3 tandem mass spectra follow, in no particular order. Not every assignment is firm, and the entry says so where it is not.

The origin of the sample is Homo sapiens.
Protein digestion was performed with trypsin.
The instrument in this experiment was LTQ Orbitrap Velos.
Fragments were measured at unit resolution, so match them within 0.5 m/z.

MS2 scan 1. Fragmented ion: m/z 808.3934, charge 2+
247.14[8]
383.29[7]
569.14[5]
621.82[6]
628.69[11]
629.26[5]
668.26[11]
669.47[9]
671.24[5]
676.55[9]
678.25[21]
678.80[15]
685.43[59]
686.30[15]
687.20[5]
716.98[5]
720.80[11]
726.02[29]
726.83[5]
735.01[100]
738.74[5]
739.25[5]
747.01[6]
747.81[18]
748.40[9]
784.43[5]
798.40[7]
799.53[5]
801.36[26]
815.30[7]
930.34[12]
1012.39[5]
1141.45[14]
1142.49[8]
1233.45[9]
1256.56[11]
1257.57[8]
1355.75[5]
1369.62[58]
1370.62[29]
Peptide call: IIRSSEDPNEDIVE
Certainty: 0.99
Modified residues: none; Bonds covered: 8 of 13
Peak identities:
247.14 y2
815.30 y7
930.34 y8
1233.45 y11
383.29 b3
686.30 b6
801.36 b7
1012.39 b9
1141.45 b10
1256.56 b11
628.69 b11^2+
1369.62 b12
685.43 b12^2+
735.01 b13^2+
798.40 y7-NH3
668.26 b6-H2O
784.43 b7-NH3
687.20 b6 13C
1142.49 b10 13C
1257.57 b11 13C
1370.62 b12 13C

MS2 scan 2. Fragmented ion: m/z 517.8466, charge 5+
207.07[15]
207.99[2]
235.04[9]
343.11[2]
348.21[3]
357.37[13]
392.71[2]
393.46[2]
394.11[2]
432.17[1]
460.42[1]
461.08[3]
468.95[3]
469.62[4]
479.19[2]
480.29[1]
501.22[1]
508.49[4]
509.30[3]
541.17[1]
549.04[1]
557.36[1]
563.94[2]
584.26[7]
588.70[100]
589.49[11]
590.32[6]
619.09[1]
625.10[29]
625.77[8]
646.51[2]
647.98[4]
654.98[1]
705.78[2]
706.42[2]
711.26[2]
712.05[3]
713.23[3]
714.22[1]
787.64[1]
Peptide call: SFVHLEPMSHELPCGHTQTVQAH
Certainty: 0.99
Modified residues: none; Bonds covered: 4 of 22
Peak identities:
646.51 y12^2+
625.10 y17^3+
235.04 b2
584.26 b5
357.37 b6^2+
647.98 b11^2+
207.07 a2

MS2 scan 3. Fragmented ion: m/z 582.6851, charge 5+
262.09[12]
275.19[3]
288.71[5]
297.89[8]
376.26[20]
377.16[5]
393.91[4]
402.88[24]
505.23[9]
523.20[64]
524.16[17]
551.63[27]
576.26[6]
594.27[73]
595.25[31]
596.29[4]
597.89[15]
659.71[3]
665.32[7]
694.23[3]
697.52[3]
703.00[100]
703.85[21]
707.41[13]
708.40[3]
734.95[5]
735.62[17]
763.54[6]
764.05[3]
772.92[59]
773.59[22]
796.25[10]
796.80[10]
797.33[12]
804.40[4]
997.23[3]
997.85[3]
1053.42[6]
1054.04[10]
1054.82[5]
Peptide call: no confident match